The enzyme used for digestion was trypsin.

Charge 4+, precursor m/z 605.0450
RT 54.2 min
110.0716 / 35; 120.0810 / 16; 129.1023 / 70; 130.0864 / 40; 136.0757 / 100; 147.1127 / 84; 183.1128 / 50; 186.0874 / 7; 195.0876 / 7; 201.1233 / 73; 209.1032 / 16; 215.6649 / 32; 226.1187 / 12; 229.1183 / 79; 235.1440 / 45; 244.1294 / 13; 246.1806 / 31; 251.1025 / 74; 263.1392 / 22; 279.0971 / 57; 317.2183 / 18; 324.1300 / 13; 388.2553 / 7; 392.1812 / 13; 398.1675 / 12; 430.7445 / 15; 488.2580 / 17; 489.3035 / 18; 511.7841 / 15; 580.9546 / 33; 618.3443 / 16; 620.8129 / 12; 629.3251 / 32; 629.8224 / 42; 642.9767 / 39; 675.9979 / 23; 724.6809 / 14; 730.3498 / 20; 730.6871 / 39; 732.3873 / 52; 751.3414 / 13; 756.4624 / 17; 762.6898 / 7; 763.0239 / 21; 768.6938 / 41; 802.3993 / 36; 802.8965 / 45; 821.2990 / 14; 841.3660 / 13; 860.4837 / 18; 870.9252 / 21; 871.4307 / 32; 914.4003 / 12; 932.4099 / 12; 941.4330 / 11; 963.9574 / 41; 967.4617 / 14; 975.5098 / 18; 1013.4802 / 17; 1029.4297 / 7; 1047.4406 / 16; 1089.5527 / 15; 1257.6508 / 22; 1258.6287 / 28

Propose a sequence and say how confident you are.
1) IDYVN[Deamidated]AHGTSTPANDKNETAAVK	highly likely, 90%
2) IDYVNAHGTSTPAN[Deamidated]DKNETAAVK	less likely, 5%

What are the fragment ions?
imm H 110.0716 | y1-H2O+ 129.1023 | y1-NH3+ 130.0864 | imm Y 136.0757 | y1+ 147.1127 | internal AN 186.0874 | internal HG 195.0876 | a2+ 201.1233 | internal AH 209.1032 | b2+ 229.1183 | internal YV-CO 235.1440 | internal DK 244.1294 | y2+ 246.1806 | internal DY-CO 251.1025 | internal YV 263.1392 | internal DY 279.0971 | y3+ 317.2183 | internal N[Deamidated]AH 324.1300 | y4+ 388.2553 | b3+ 392.1812 | internal PAND 398.1675 | y8++ 430.7445 | y9++ 488.2580 | y5+ 489.3035 | y17+++ 580.9546 | y6+ 618.3443 | y12-NH3++ 620.8129 | y12++ 629.3251 | y12++ M+1 629.8224 | y19+++ 642.9767 | y20+++ 675.9979 | y21+++ 730.3498 | y21+++ M+1 730.6871 | y7+ 732.3873 | y22+++ 768.6938 | y16++ 802.3993 | y16++ M+1 802.8965 | y8+ 860.4837 | y17++ 870.9252 | y17++ M+1 871.4307 | y19++ 963.9574 | y9+ 975.5098 | y10+ 1089.5527 | y12+ 1257.6508

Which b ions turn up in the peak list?
b2 and b3.